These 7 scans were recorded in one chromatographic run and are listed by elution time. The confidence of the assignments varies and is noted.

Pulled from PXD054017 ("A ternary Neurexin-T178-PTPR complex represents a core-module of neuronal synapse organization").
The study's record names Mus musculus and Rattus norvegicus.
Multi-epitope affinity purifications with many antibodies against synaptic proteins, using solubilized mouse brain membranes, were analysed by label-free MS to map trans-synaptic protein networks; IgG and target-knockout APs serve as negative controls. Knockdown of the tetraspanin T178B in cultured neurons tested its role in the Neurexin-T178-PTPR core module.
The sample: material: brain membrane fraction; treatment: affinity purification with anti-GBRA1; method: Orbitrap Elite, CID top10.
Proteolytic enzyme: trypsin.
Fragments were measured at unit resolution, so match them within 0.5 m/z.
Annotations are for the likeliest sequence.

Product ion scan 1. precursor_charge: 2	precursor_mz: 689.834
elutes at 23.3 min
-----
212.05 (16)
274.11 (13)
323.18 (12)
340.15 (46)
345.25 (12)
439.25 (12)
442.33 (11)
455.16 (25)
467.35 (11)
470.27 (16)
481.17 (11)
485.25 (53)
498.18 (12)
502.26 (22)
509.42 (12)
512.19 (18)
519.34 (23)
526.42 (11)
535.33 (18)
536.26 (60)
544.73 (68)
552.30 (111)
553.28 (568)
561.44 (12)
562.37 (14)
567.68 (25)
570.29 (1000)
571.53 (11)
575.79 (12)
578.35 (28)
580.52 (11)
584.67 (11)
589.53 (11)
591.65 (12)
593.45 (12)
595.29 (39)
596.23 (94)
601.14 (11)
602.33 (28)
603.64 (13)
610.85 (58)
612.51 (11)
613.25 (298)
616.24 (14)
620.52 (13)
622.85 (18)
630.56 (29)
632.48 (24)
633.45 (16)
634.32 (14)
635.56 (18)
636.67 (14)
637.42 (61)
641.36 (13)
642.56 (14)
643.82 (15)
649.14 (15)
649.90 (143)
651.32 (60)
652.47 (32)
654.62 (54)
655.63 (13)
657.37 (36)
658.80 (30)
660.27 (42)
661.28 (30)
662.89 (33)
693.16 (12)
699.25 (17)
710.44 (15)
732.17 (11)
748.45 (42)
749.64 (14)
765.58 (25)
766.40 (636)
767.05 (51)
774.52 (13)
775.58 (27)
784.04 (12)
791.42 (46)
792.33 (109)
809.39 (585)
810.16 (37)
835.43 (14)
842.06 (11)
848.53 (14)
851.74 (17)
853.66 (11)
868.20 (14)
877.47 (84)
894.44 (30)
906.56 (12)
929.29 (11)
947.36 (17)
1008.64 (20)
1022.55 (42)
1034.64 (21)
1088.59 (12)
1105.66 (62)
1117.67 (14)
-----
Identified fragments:
570.29 → y5
766.40 → y7 +PV
894.44 → y8 +Q
1105.66 → y10 +PN
610.85 → y11^2 +D
485.25 → b5
613.25 → b6 +Q
809.39 → b8 +PV
1034.64 → b10 +PQ
455.16 → y4-H2O
552.30 → y5-H2O
651.32 → y6-H2O
748.45 → y7-H2O
877.47 → y8-NH3
595.29 → b6-H2O
596.23 → b6-NH3
791.42 → b8-H2O
792.33 → b8-NH3
553.28 → y10^2 or y5-NH3
652.47 → y6-H2O M+1
749.64 → y7-H2O M+1
Suggested sequence: TGDPNQPVPQDT(-18.01)K
Confidence in the match: 60%
Competing matches: TGDPNQPVPQD(-18.01)TK (confidence 25%)

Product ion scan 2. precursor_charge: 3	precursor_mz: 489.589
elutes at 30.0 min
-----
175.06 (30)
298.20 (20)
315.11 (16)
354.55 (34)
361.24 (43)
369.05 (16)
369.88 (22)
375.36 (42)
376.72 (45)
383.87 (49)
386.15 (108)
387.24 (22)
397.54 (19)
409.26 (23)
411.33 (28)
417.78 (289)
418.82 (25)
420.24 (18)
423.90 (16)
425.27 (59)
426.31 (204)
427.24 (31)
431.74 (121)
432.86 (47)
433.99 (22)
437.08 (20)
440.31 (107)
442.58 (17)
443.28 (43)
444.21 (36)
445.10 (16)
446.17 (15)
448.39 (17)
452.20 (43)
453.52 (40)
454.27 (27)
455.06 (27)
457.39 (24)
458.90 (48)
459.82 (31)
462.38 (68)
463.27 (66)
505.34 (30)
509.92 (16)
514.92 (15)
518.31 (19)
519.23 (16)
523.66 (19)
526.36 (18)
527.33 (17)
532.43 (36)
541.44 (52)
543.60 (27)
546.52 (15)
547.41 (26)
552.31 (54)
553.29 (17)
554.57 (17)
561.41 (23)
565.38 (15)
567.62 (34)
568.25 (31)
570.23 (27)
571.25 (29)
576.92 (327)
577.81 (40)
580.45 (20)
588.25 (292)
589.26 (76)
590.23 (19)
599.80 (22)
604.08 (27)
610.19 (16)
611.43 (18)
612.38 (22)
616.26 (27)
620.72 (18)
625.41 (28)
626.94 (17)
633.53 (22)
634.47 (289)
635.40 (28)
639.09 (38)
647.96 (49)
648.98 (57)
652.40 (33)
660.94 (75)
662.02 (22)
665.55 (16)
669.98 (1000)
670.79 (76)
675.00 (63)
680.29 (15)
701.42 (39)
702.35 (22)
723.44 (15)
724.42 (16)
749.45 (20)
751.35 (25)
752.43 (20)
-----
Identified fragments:
175.06 → y1 +R
588.25 → y5
701.42 → y6 +I
576.92 → y9^2 +AH(+57.02)W
634.47 → y10^2 +D
669.98 → y11^2 +A
440.31 → b7^2
386.15 → y3 or b4
589.26 → y5 M+1
702.35 → y6 M+1
Suggested sequence: KADAH(+57.02)WITTPNR
Confidence in the match: 65%

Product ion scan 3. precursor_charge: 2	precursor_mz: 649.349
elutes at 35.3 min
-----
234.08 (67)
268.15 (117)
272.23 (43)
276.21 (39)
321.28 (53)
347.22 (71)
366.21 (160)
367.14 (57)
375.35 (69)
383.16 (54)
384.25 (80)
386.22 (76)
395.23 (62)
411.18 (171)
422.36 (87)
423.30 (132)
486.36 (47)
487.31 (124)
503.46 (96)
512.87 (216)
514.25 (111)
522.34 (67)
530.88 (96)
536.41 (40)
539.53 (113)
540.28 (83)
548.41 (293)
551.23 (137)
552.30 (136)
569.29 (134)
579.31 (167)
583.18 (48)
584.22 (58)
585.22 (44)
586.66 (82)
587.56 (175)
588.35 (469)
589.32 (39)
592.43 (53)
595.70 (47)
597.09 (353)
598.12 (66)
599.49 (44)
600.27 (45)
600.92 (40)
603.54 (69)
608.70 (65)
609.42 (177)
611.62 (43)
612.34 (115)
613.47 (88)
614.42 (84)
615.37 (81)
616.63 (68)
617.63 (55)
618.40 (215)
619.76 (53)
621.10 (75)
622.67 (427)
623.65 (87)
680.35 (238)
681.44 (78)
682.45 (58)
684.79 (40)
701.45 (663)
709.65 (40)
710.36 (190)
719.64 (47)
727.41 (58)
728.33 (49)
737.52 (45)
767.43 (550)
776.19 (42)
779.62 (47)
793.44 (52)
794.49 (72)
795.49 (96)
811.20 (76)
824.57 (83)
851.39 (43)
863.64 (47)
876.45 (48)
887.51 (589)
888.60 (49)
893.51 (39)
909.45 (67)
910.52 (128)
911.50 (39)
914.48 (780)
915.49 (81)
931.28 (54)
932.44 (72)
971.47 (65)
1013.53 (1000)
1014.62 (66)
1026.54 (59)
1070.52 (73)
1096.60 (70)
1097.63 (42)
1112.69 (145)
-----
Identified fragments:
272.23 → y2 +PR
522.34 → y4 +SY
579.31 → y5 +G
680.35 → y6 +T
767.43 → y7 +S
914.48 → y8 +F
1013.53 → y9 +V
1112.69 → y10 +V
384.25 → b3 +K(+57.02)VV
618.40 → b5 +FS
863.64 → b8 +TGS
1026.54 → b9 +Y
268.15 → b2-NH3
366.21 → b3-H2O
514.25 → b4-NH3
701.45 → b6-H2O
503.46 → a4
367.14 → b3-H2O M+1
681.44 → y6 M+1
915.49 → y8 M+1
1014.62 → y9 M+1
Suggested sequence: K(+57.02)VVFSTGSYPR
Confidence in the match: 60%
Competing matches: (+57.02)-KVVFSTGSYPR (confidence 10%)

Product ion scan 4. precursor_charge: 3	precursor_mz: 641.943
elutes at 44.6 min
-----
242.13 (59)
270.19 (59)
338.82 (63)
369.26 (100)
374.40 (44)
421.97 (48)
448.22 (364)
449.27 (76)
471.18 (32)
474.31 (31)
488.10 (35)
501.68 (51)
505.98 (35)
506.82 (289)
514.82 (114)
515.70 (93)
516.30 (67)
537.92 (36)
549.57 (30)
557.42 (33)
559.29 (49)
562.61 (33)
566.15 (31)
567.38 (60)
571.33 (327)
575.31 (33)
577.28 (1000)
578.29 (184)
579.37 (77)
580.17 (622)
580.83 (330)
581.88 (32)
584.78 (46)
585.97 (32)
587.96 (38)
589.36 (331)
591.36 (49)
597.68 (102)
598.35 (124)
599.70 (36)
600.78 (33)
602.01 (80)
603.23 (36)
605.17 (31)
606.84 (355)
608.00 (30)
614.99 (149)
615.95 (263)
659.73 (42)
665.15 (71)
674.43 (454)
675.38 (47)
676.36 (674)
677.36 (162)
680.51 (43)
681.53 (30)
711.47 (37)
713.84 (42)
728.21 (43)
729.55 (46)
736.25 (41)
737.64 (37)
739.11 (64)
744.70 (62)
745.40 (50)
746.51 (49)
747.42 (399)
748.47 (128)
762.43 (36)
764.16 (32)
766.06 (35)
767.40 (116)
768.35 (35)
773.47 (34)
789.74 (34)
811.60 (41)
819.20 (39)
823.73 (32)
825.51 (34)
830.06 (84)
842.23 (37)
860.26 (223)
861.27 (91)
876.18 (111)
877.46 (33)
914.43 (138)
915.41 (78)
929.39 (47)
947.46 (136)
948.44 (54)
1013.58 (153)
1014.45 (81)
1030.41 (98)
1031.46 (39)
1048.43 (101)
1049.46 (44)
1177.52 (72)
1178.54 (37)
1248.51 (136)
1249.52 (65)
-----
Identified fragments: none made
Suggested sequence: no confident match

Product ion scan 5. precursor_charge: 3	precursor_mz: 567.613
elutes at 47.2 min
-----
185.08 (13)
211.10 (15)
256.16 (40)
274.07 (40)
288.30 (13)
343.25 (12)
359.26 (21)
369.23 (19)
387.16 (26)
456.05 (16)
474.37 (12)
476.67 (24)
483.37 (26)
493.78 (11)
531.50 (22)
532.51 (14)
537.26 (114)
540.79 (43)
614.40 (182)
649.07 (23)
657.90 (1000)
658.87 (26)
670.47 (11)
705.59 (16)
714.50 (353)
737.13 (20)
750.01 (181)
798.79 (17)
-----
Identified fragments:
483.37 → y8^2
540.79 → y9^2 +D
614.40 → y10^2 +F
657.90 → y11^2 +S
714.50 → y12^2 +I
476.67 → y12^3
750.01 → y13^2 +A
274.07 → b3 +N(+0.98)SA
387.16 → b4 +I
256.16 → b3-H2O
359.26 → a4
Suggested sequence: N(+0.98)SAISFDNSGIQYRK
Confidence in the match: 85%
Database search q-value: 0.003

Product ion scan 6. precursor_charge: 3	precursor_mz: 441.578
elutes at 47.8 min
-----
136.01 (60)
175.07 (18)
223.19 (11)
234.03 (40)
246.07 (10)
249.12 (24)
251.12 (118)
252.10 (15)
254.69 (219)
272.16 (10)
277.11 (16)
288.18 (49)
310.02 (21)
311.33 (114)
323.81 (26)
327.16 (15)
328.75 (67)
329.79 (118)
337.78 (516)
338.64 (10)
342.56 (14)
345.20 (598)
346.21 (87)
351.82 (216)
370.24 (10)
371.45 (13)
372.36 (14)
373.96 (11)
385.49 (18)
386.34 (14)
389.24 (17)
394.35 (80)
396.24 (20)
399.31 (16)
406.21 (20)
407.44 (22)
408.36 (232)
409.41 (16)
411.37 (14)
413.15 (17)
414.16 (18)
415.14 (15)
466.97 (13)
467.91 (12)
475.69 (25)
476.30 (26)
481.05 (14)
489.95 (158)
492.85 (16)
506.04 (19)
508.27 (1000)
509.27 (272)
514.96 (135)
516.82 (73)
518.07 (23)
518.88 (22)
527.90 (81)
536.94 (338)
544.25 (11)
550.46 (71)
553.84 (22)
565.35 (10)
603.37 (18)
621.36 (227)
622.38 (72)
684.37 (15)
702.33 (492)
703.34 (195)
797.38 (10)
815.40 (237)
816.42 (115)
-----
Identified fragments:
288.18 → y2 +LR
345.20 → y3 +G
508.27 → y4 +Y
254.69 → y4^2
621.36 → y5 +L
311.33 → y5^2
536.94 → y10^2
251.12 → b2 +LH
702.33 → b7
351.82 → b7^2
815.40 → b8 +L
408.36 → b8^2
489.95 → b9^2 +Y
527.90 → y10-H2O^2
136.01 → imm(Y)
509.27 → y4 M+1
622.38 → y5 M+1
703.34 → b7 M+1
816.42 → b8 M+1
Suggested sequence: LHPD(-18.01)GTVLYGLR
Confidence in the match: 70%
Competing matches: LHPDGT(-18.01)VLYGLR (confidence 15%)

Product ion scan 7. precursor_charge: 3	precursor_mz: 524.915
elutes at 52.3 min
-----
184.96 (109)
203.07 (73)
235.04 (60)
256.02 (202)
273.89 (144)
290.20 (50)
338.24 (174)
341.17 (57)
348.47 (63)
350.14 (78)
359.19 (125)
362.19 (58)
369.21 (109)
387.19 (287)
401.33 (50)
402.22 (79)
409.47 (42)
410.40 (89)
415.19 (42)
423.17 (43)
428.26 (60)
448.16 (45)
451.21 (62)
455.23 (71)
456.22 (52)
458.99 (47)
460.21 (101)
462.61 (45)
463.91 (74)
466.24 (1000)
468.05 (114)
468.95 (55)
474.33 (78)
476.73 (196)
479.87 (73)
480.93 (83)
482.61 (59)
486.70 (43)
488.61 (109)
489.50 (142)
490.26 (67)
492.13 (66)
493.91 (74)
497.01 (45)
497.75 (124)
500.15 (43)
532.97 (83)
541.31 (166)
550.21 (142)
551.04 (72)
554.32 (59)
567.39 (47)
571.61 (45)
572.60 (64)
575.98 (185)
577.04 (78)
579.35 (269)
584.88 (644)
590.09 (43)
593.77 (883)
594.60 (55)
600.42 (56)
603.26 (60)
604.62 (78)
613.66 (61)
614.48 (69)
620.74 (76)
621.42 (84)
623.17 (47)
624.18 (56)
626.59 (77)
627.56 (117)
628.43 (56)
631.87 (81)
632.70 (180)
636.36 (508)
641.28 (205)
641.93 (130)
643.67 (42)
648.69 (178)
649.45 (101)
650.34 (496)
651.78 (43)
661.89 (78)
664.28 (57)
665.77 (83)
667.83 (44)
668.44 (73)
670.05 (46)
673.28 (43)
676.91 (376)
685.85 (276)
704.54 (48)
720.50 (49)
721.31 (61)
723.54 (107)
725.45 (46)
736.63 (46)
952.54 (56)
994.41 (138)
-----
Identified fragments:
338.24 → y2 +YR
466.24 → y3 +Q
579.35 → y4 +I
636.36 → y5 +G
952.54 → y8 +DNS
476.73 → y8^2
550.21 → y9^2 +F
593.77 → y10^2 +S
650.34 → y11^2 +I
685.85 → y12^2 +A
203.07 → b2 +N(+0.98)S
387.19 → b4 +AI
621.42 → b6 +SF
994.41 → b10
497.75 → b10^2
410.40 → y7-H2O^2
541.31 → y9-H2O^2
584.88 → y10-H2O^2
641.28 → y11-H2O^2
676.91 → y12-H2O^2
256.02 → b3-H2O
603.26 → b6-H2O
460.21 → b9-H2O^2
359.19 → a4
Suggested sequence: N(+0.98)SAISFDNSGIQYR
Confidence in the match: 98%
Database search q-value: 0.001